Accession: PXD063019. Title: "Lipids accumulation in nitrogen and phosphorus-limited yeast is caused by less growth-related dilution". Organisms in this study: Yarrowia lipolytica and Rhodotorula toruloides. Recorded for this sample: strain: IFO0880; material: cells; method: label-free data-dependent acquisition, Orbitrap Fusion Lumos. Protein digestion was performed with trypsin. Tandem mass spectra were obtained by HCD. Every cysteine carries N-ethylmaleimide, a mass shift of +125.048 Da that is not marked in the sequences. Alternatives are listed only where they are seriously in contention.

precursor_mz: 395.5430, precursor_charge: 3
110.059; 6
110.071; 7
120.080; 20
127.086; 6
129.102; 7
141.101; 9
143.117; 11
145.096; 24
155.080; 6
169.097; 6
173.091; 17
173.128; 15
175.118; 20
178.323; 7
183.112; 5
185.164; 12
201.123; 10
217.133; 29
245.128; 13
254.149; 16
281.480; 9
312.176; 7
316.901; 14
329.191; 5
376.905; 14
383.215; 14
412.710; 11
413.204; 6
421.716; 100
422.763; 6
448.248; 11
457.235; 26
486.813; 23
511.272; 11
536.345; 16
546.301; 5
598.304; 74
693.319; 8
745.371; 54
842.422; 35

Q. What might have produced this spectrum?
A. ATVAPFSQAHR, probability 99%

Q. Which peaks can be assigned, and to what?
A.
- immonium H, 110.071
- immonium F, 120.080
- internal AP-CO, 141.101
- a2, 145.096
- b2-H2O, 155.080
- internal AP, 169.097
- b2, 173.091
- internal TV-CO, 173.128
- y1, 175.118
- internal TV-H2O, 183.112
- internal TV, 201.123
- internal PF-CO, 217.133
- internal PF, 245.128
- b3-H2O, 254.149
- y2, 312.176
- y3, 383.215
- y7-H2O²⁺, 412.710
- y7-NH3²⁺, 413.204
- y7²⁺, 421.716
- y8²⁺, 457.235
- y4, 511.272
- y5, 598.304
- y6, 745.371
- y7, 842.422

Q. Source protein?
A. NADH dehydrogenase [ubiquinone] 1 beta subcomplex subunit 9 (Rt10032_c02g1154, A0A511K9S9, Rhodotorula toruloides), residues 6 to 16; it is shared, with other genes numbering 1.